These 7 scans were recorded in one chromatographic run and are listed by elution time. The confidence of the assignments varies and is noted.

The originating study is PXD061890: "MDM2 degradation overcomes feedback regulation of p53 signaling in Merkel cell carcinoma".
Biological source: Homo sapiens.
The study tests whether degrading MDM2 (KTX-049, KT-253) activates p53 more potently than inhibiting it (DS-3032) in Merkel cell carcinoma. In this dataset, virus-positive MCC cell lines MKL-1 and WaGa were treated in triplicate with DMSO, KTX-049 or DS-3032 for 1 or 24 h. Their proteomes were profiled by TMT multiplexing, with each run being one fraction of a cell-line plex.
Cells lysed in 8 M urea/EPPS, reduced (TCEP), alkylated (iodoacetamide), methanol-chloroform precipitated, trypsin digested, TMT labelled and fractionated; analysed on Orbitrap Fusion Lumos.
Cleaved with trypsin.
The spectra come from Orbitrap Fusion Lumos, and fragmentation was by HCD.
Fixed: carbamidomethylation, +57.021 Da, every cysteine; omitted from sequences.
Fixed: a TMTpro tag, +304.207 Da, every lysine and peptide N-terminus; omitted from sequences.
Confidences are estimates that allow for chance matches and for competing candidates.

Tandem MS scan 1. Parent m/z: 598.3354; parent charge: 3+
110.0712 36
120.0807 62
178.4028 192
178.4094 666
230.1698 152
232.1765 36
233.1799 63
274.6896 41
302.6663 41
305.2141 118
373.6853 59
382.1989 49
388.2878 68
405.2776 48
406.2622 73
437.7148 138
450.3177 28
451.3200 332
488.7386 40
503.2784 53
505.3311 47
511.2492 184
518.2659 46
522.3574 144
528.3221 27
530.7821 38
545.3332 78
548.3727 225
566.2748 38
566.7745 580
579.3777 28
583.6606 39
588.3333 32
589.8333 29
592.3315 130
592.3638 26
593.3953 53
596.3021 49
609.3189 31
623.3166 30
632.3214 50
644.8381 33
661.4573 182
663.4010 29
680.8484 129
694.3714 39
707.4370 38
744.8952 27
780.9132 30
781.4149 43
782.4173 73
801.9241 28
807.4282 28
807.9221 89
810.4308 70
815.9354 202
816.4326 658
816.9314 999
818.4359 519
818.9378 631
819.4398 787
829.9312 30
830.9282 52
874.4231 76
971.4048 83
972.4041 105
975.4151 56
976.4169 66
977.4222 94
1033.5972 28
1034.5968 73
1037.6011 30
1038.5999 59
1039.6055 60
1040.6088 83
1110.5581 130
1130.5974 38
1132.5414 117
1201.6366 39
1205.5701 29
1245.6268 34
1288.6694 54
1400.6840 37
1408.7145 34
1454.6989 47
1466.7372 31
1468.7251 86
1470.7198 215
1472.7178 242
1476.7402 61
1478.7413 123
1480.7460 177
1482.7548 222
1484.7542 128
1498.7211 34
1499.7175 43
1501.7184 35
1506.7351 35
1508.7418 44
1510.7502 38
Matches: {"TVSASSTGDLPK with a sodium ion in place of a proton (+21.982 Da) (unlocalised)": 0.70, "another sequence or form": 0.30}
What each peak is: 451.3200: y1 | 548.3727: y2 | 274.6896: y2++ | 661.4573: y3 | 1130.5974: y8 | 1201.6366: y9 | 1288.6694: y10 | 644.8381: y10++ | 694.3714: y11++ | 406.2622: b1 | 505.3311: b2 | 592.3638: b3 | 663.4010: b4 | 1132.5414: b9 | 1245.6268: b10 | 592.3315: parent-H2O+++ | 305.2141: intact tag

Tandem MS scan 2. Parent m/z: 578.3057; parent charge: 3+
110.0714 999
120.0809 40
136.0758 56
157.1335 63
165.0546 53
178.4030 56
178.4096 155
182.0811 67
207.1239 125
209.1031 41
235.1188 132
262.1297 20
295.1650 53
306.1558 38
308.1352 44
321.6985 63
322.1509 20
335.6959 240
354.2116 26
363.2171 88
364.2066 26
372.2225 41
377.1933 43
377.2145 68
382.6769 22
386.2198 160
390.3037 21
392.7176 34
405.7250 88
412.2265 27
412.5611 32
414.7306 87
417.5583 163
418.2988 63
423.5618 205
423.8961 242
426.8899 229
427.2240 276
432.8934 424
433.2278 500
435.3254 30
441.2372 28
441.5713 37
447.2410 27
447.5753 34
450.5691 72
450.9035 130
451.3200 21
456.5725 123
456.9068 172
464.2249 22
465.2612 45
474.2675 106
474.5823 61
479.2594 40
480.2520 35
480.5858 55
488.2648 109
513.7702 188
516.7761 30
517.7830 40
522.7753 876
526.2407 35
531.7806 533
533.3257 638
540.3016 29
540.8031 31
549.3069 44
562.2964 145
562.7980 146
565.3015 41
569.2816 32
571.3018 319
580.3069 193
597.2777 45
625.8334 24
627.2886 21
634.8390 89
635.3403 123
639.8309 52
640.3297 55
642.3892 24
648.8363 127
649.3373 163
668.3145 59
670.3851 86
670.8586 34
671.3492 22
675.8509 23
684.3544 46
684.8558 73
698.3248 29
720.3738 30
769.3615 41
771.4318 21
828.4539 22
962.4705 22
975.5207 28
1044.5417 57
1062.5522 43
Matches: {"IDHTGFSPHAAIY": 0.99}
Mass error: +2.7 ppm
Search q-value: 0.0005
Protein: Gamma-adducin (ADD3, Q9UEY8)
What each peak is: 182.0811: y1 | 295.1650: y2 | 671.3492: y6 | 962.4705: y9 | 418.2988: b1 | 533.3257: b2 | 670.3851: b3 | 335.6959: b3++ | 771.4318: b4 | 386.2198: b4++ | 828.4539: b5 | 414.7306: b5++ | 975.5207: b6 | 488.2648: b6++ | 1062.5522: b7 | 531.7806: b7++ | 580.3069: b8++ | 648.8363: b9++ | 684.3544: b10++ | 377.2145: b4-H2O++ | 405.7250: b5-H2O++ | 479.2594: b6-H2O++ | 1044.5417: b7-H2O | 522.7753: b7-H2O++ | 571.3018: b8-H2O++ | 639.8309: b9-H2O++ | 390.3037: a1 | 642.3892: a3 | 207.1239: int. PH-CO | 209.1031: int. HA | 235.1188: int. PH | 306.1558: int. PHA | 322.1509: int. SPH | 377.1933: int. PHAA | 110.0714: immonium H | 120.0809: immonium F | 136.0758: immonium Y | 640.3297: b9-H2O++ isotope | 649.3373: b9++ isotope | 684.8558: b10++ isotope

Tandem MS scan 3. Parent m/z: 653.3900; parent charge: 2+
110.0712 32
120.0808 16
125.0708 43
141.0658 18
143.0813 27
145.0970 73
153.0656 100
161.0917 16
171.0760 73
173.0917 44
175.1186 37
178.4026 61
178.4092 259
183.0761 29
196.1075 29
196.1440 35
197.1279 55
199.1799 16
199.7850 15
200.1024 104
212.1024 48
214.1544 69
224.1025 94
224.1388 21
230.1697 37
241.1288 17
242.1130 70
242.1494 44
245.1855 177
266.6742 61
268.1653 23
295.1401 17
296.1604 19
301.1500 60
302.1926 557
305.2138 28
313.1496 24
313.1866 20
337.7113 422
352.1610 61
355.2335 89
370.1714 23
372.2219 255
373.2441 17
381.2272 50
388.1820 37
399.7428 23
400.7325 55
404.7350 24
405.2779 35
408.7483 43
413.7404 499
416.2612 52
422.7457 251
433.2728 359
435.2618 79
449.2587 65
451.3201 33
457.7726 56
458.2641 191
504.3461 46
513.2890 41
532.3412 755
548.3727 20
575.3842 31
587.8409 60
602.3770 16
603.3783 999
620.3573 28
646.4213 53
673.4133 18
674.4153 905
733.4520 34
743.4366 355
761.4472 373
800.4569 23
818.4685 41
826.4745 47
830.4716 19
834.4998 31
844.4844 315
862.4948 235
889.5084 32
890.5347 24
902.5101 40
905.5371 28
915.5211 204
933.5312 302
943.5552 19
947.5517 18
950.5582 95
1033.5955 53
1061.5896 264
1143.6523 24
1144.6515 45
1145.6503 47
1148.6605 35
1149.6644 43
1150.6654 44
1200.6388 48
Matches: {"QVAASTAQLL": 0.99}
Mass error: +2.3 ppm
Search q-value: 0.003
What each peak is: 245.1855: y2 | 373.2441: y3 | 433.2728: b1 | 532.3412: b2 | 603.3783: b3 | 674.4153: b4 | 761.4472: b5 | 862.4948: b6 | 933.5312: b7 | 1061.5896: b8 | 355.2335: y3-H2O | 743.4366: b5-H2O | 844.4844: b6-H2O | 915.5211: b7-H2O | 405.2779: a1 | 504.3461: a2 | 575.3842: a3 | 646.4213: a4 | 733.4520: a5 | 834.4998: a6 | 905.5371: a7 | 1033.5955: a8 | 143.0813: int. AA | 145.0970: int. TA-CO | 173.0917: int. TA | 200.1024: int. AQ | 214.1544: int. QL-CO | 242.1494: int. QL | 301.1500: int. TAQ | 313.1866: int. AQL | 388.1820: int. STAQ | 305.2138: intact tag

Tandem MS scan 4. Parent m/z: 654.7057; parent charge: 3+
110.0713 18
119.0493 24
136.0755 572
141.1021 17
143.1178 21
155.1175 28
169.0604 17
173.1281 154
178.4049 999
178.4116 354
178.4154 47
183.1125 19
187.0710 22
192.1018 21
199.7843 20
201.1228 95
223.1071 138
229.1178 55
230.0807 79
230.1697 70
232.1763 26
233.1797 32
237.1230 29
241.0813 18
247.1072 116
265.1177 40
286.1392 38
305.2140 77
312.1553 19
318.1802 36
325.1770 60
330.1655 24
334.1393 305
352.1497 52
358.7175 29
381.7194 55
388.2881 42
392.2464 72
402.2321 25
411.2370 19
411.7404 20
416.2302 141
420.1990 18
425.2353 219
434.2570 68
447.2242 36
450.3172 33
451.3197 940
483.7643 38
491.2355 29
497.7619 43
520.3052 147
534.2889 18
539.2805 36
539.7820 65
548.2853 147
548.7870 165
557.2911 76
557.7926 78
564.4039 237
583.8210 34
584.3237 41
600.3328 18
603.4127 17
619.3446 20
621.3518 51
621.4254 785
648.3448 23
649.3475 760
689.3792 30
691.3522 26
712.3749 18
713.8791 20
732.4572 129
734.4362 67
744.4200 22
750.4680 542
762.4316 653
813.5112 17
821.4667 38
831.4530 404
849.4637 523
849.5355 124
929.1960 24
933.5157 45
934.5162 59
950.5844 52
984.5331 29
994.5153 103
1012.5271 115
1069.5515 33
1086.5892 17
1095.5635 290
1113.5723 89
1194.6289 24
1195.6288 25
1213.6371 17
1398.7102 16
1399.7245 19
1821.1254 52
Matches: {"SQELSYTVEGLK": 0.99}
Mass error: -0.7 ppm
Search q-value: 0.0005
Protein: Usherin (USH2A, O75445)
What each peak is: 451.3197: y1 | 564.4039: y2 | 621.4254: y3 | 750.4680: y4 | 849.5355: y5 | 950.5844: y6 | 392.2464: b1 | 520.3052: b2 | 649.3475: b3 | 762.4316: b4 | 849.4637: b5 | 1012.5271: b6 | 1113.5723: b7 | 1398.7102: b10 | 603.4127: y3-H2O | 732.4572: y4-H2O | 744.4200: b4-H2O | 831.4530: b5-H2O | 994.5153: b6-H2O | 1095.5635: b7-H2O | 1194.6289: b8-H2O | 621.3518: a3 | 734.4362: a4 | 821.4667: a5 | 984.5331: a6 | 169.0604: int. EG-H2O | 173.1281: int. LS-CO | 183.1125: int. LS-H2O | 187.0710: int. EG | 201.1228: int. LS | 229.1178: int. VE | 237.1230: int. YT-CO | 247.1072: int. YT-H2O | 265.1177: int. YT | 286.1392: int. VEG | 312.1553: int. ELS-H2O | 330.1655: int. ELS | 334.1393: int. SYT-H2O | 352.1497: int. SYT | 136.0755: immonium Y | 305.2140: intact tag | 1195.6288: b8-H2O isotope | 1399.7245: b10 isotope

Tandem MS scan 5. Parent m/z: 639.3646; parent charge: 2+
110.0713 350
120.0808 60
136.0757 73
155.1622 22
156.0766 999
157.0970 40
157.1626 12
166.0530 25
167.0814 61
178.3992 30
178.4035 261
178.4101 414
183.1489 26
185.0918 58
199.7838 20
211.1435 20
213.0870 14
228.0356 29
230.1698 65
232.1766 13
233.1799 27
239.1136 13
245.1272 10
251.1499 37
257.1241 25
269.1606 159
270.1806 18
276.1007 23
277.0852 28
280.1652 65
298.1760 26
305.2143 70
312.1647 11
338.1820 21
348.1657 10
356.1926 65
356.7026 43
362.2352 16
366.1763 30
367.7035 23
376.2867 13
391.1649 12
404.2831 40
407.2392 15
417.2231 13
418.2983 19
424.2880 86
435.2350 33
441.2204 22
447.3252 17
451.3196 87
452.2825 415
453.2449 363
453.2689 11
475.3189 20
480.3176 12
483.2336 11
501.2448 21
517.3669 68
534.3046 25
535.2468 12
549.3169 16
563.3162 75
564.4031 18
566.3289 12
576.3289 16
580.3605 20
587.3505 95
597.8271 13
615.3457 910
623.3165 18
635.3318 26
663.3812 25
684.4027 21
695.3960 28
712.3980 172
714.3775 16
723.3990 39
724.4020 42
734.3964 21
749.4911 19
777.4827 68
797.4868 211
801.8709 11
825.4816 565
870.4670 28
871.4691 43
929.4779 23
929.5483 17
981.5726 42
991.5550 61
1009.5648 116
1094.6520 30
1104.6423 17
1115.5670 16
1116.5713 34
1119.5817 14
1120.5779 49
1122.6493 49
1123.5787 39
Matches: {"FYPIPSLH": 0.99}
Mass error: +0.5 ppm
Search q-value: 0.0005
Protein: STE20-like serine/threonine-protein kinase (SLK, Q9H2G2)
What each peak is: 156.0766: y1 | 269.1606: y2 | 356.1926: y3 | 453.2449: y4 | 566.3289: y5 | 663.3812: y6 | 452.2825: b1 | 615.3457: b2 | 712.3980: b3 | 825.4816: b4 | 1009.5648: b6 | 1122.6493: b7 | 251.1499: y2-H2O | 338.1820: y3-H2O | 435.2350: y4-H2O | 991.5550: b6-H2O | 1104.6423: b7-H2O | 424.2880: a1 | 587.3505: a2 | 684.4027: a3 | 797.4868: a4 | 981.5726: a6 | 1094.6520: a7 | 157.0970: int. PS-CO | 167.0814: int. PS-H2O | 183.1489: int. PI-CO | 185.0918: int. PS | 211.1435: int. PI | 280.1652: int. IPS-H2O | 298.1760: int. IPS | 110.0713: immonium H | 120.0808: immonium F | 136.0757: immonium Y | 305.2143: intact tag

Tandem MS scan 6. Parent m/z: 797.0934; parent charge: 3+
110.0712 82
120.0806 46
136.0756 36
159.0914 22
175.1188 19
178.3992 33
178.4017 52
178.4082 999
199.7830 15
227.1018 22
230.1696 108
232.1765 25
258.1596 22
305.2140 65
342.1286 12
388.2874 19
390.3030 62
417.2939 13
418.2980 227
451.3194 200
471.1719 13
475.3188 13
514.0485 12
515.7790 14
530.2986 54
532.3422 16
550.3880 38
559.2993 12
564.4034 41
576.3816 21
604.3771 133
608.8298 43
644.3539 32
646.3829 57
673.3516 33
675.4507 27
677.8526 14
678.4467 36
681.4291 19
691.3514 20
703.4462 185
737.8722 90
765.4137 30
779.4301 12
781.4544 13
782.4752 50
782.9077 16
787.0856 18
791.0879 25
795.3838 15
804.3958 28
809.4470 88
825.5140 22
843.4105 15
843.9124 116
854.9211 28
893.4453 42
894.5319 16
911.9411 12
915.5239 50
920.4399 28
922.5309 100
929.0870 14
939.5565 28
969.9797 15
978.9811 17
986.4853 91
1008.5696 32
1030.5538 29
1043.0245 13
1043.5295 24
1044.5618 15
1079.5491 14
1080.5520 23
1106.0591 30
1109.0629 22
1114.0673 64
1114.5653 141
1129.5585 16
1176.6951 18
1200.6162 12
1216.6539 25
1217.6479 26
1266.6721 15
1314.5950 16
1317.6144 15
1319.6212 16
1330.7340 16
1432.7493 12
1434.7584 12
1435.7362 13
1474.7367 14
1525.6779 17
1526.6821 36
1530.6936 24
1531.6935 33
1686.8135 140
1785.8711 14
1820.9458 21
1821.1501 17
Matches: {"LWVPDEEVSPETMVK, carrying a sodium ion in place of a proton (+21.982 Da) at an undetermined site": 0.90}
Protein: Sister chromatid cohesion protein PDS5 homolog B (PDS5B, Q9NTI5)
What each peak is: 451.3194: y1 | 550.3880: y2 | 681.4291: y3 | 782.4752: y4 | 1030.5538: y6 | 515.7790: y6++ | 559.2993: y7++ | 1216.6539: y8 | 608.8298: y8++ | 673.3516: y9++ | 1474.7367: y10 | 737.8722: y10++ | 795.3838: y11++ | 1686.8135: y12 | 843.9124: y12++ | 1785.8711: y13 | 893.4453: y13++ | 986.4853: y14++ | 418.2980: b1 | 604.3771: b2 | 703.4462: b3 | 915.5239: b5 | 1044.5618: b6 | 390.3030: a1 | 576.3816: a2 | 675.4507: a3 | 791.0879: parent-H2O+++ | 342.1286: int. PDE | 471.1719: int. PDEE | 159.0914: immonium W | 305.2140: intact tag | 1217.6479: y8 isotope

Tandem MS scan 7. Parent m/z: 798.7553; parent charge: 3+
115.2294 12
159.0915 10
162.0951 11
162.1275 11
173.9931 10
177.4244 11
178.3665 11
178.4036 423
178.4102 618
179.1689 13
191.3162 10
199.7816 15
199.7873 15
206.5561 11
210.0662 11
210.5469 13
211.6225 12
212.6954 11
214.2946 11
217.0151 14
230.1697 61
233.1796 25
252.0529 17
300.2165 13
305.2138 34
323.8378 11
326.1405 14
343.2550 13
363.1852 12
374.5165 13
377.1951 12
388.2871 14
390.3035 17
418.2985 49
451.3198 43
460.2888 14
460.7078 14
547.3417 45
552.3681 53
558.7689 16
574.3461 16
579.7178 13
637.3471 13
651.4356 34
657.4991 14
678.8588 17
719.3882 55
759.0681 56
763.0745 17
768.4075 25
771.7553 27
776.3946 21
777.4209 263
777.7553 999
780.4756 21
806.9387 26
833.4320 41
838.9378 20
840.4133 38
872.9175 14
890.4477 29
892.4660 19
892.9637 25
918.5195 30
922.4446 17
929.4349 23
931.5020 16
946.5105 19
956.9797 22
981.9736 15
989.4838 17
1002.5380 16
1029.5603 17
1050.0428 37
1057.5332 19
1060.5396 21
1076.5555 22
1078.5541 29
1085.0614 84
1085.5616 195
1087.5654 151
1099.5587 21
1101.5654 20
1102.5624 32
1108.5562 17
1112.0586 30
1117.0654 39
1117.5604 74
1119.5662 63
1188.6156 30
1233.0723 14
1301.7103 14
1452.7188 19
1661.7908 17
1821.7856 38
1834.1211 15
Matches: {"LEGDNIM[Oxidation]IWAEEVTK with a sodium ion in place of a proton (+21.982 Da); the site is not settled": 0.40, "another sequence or form": 0.60}
What each peak is: 451.3198: y1 | 552.3681: y2 | 651.4356: y3 | 780.4756: y4 | 931.5020: y5 | 1002.5380: y6 | 1188.6156: y7 | 1301.7103: y8 | 418.2985: b1 | 547.3417: b2 | 719.3882: b4 | 833.4320: b5 | 946.5105: b6 | 390.3035: a1 | 918.5195: a6 | 777.4209: parent-CH4SO+++ | 159.0915: immonium W | 305.2138: intact tag